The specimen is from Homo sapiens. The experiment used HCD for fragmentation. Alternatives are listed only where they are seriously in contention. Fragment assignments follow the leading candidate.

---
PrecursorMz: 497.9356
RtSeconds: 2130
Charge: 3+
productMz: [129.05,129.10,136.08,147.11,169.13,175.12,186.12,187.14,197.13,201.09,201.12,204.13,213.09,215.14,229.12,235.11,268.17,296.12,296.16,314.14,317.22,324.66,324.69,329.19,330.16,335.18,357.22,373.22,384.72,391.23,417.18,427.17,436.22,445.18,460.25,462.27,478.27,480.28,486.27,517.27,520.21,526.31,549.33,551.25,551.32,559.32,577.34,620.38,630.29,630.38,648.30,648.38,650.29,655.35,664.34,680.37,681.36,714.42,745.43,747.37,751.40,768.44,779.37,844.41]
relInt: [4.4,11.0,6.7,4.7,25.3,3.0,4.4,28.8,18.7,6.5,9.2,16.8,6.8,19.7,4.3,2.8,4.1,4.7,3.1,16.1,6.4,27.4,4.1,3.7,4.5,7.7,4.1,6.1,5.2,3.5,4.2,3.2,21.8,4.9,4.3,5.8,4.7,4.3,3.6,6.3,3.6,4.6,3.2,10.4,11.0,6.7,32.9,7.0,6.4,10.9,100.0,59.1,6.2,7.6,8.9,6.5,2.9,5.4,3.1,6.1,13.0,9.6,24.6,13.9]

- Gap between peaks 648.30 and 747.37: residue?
  The gap amounts to 99.07; the matching residue is valine (V) at residue mass 99.07.

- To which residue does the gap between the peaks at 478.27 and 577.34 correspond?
  A gap of 99.07 fits valine (V), residue mass 99.07.

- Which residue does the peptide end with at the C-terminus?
  The residue is lysine (K).

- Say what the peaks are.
  y1-H2O+ (129.10); immonium Y (136.08); y1+ (147.11); int PV-CO (169.13); y2-H2O+ (186.12); int PV (197.13); y2+ (204.13); int PD (213.09); int VAP (268.17); int PDT-H2O (296.12); int PDT (314.14); y6++ (324.66); b6++ (324.69); y3+ (335.18); int VSVA (357.22); b7++ (373.22); b3+ (391.23); y4+ (436.22); int PDTM (445.18); b4-H2O+ (460.25); b9-H2O++ (462.27); b4+ (478.27); y5+ (551.25); b5-H2O+ (559.32); b5+ (577.34); y6-H2O+ (630.29); y6+ (648.30); b13-H2O++ (664.34); b7+ (745.43); y7+ (747.37)

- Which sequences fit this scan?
  KYVSVAPVPDTMGK (confidence 99%)

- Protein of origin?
  Telomerase-binding protein EST1A (SMG6, Q86US8), residues 1152 to 1165.

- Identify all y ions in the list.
  y1, y2, y3, y4, y5, y6 and y7.